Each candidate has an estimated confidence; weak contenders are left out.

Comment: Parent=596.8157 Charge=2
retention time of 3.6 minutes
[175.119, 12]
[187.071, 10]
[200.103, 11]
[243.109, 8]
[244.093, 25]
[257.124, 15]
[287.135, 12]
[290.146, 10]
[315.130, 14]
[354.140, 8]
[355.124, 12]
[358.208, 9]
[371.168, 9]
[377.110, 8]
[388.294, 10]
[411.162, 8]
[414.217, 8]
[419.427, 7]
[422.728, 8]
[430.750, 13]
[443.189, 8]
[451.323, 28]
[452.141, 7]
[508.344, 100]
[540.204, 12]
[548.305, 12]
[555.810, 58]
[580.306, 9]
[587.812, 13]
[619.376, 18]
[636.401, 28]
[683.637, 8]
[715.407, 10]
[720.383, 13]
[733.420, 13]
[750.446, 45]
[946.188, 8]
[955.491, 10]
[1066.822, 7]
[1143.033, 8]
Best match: GEGAQNQGK[TMTpro] (almost certain, 99%)
Mods: a TMTpro tag on K9
Chemical formula: C42[13C]7H82N14[15N]2O18
Monoisotopic mass: 1191.6169 Da
Mass error: -0.0 ppm
Intensity explained: 58%
Bonds covered: 7 of 8
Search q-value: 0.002
Species: Mus musculus
Measured neutral mass: 1191.617 Da
Order not shown by the fragments: G1-E2
Matched peaks: {"b2": 187.071, "int(AQ)": 200.103, "int(QN)": 243.109, "b3": 244.093, "int(GAQ)": 257.124, "a4": 287.135, "b4": 315.130, "int(QNQ)": 371.168, "b5": 443.189, "y1": 451.323, "y2": 508.344, "b6-NH3": 540.204, "precursor-H2O²⁺": 587.812, "y3-NH3": 619.376, "y3": 636.401, "y4-NH3": 733.420, "y4": 750.446}

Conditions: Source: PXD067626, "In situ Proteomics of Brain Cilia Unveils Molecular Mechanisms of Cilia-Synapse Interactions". The origin of the sample is Mus musculus. The sample: extract: streptavidin-enriched biotinylated proteins; fraction: fraction 2. Digest: trypsin. The method of fragmentation was HCD.